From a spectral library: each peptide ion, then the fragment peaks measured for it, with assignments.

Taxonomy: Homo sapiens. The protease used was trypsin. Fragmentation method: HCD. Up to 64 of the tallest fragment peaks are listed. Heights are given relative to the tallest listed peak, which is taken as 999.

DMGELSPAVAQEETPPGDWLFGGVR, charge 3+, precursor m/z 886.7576
600.812(999) y11++, 1200.618(483) y11, 1103.565(170) y10
900.414(106) b9, 433.139(94) b4, 834.464(93) y7
633.255(93) b6, 219.080(84) a2, 552.286(80) y10++
826.396(77), 247.075(75) b2, 1301.667(72) y12
535.300(61) y5, 546.224(57) b5, 388.230(53) y4
1005.001(50) y19-NH3++, 300.155(49) GEL internal, 304.096(46) b3
725.345(43), 367.162(41) PPGD internal, 615.243(40) b6-H2O
171.077(38), 200.103(38) AQ internal, 596.306(38) PAVAQE internal
1013.507(37) y19++, 648.385(37) y6, 971.451(36) b10
187.072(33) GE internal, 1004.501(32) y19-H2O++, 175.119(31) y1
467.262(31) PAVAQ internal, 808.385(30), 801.345(29) b8
1006.510(29) y9, 651.838(28) y12++ 13C, 651.335(28) y12++
913.429(28), 559.236(28), 882.403(27) b9-H2O
683.338(27), 268.166(26) PAV internal, 1430.708(26) y13
318.111(25) MGE internal, 405.144(25) a4, 1458.644(25) b14
329.146(24) AQE internal, 812.381(23), 102.055(23) E immonium
518.229(21) a5, 1099.513(21) b11, 171.113(20) AV internal
169.097(20) PA internal, 241.082(19) EE-H2O internal, 355.198(19) SPAV internal
1228.552(19) b12, 339.203(19) PAVA internal, 458.189(19) AQEE internal
256.129(19) SPA internal, 259.093(18) EE internal, 949.490(18) y8
895.417(18), 426.234(18), 502.160(17)
1559.743(17) y14
Probability correct: 0.99

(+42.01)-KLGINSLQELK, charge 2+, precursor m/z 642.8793
1001.561(999) y9, 634.368(534) parent-NH3++, 126.091(455)
1114.645(445) y10, 171.113(393) b1, 831.457(339) y7
136.076(310), 1021.515(269), 235.144(256)
260.197(241) y2, 147.113(240) y1, 129.102(217) y1-H2O
143.118(185) a1, 125.107(163), 633.878(145) parent-H2O++
1025.560(140) b9, 263.138(122), 630.350(117)
130.086(108) y1-NH3, 232.141(108), 256.202(106) a2
892.466(99), 944.542(97) y8, 517.298(87) y4
284.196(85) b2, 197.164(79), 896.511(77) b8
1008.537(77) b9-NH3, 304.161(77), 655.378(74) b6
389.244(73) y3, 1020.519(73), 195.148(72)
110.071(71), 258.110(67) QE internal, 699.359(66)
751.423(65), 120.081(64), 717.416(64) y6
768.466(61) b7, 855.453(60), 426.307(58) a4
778.433(58), 513.276(55), 101.071(55) Q immonium
371.195(54) LQE internal, 102.055(53) E immonium, 500.266(52) y4-NH3
178.087(50), 630.844(50), 238.190(46)
467.255(45), 1120.600(43), 267.169(43) b2-NH3
239.174(42), 777.425(42), 371.225(41) y3-H2O
613.370(41), 245.096(40), 831.932(39)
984.537(39) y9-NH3, 742.391(38), 781.323(38)
454.304(38) b4
Probability correct: 0.99

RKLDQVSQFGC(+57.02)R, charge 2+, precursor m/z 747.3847
738.871(999) parent-NH3++, 513.313(784) b4, 981.454(696) y8
110.071(224), 175.119(177) y1, 1337.663(157) y11
496.286(136) b4-NH3, 738.380(132) parent-H2O++, 557.254(123)
157.108(121) y1-H2O, 1209.564(104) y10, 1096.481(94) y9
112.087(79) R-NH3 immonium, 730.358(72), 129.102(71)
701.879(68), 375.143(67) y3-NH3, 669.335(66) y11++
268.176(65) b2-NH3, 955.529(65) b8, 964.429(64) y8-NH3
754.328(63) y6, 656.323(62), 717.862(62)
522.211(60) y4-NH3, 740.440(58) b6, 853.396(56) y7
318.122(55) y2-NH3, 692.875(52), 1074.604(52) a9
500.251(51), 441.329(47), 963.445(44) y8-H2O
1159.618(42) b10, 717.367(41), 1102.597(40) b9
158.092(40) y1-NH3, 1228.644(39), 1434.707(38)
729.867(38), 398.287(38) b3, 641.370(38) b5
200.139(37) QV-CO internal, 712.446(36) a6, 577.261(36)
218.059(36) GC(+57.02) internal, 539.238(35) y4, 827.470(34) b7
1016.456(34), 1319.647(32) b11, 726.370(31)
228.134(30) QV internal, 137.116(28), 1153.517(28)
657.275(28), 416.297(27), 392.171(27) y3
702.309(26), 1113.631(26), 927.537(25) a8
120.081(25) F immonium, 285.203(25) b2, 369.211(24)
692.800(23)
Probability correct: 0.99